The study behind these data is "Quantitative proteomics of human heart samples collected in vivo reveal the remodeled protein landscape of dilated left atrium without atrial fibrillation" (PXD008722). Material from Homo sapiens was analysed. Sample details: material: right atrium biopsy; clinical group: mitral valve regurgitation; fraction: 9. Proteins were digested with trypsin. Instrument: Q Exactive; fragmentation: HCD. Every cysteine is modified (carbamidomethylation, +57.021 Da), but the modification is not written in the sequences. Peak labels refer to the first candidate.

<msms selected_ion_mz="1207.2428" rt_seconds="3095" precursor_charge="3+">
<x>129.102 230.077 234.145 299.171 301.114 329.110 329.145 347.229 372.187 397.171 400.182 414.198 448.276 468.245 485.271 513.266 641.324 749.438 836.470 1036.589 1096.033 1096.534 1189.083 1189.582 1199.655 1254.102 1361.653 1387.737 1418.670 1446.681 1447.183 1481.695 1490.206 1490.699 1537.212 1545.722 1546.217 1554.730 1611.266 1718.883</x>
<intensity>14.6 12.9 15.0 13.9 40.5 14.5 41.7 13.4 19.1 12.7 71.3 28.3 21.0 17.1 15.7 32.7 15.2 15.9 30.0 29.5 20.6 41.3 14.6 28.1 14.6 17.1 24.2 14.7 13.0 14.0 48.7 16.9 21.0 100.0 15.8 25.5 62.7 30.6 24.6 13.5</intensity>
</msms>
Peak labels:
129.10,y1-H2O
230.08,internal DN
234.15,y2
299.17,internal NAL
301.11,internal DNA
329.15,b3
347.23,y3
372.19,a4
400.18,b4
414.20,internal DNAL
448.28,y4
485.27,a5
513.27,b5
641.32,b6
749.44,y7
836.47,y8
1036.59,y10
1096.03,y20++
1096.53,y20++ isotope
1189.08,y22++
1189.58,y22++ isotope
1199.66,y11
1387.74,y13
1446.68,y27++
1481.70,y28-NH3++
1490.21,y28++
1545.72,y29-NH3++
1546.22,y29-NH3++ isotope
Call: VDNALQSGNSQESVTEQDSKDSTYSLSSTLTLSK, probability 90%
Chemical formula: C148H243N41O64 | Explained intensity: 68% | Observed mass: 3618.707 Da | Order taken from the database: V1-N3, G8-E12, S13-V14, T15-D21, S22-T23, S25-L26, S28-L30, S33-K34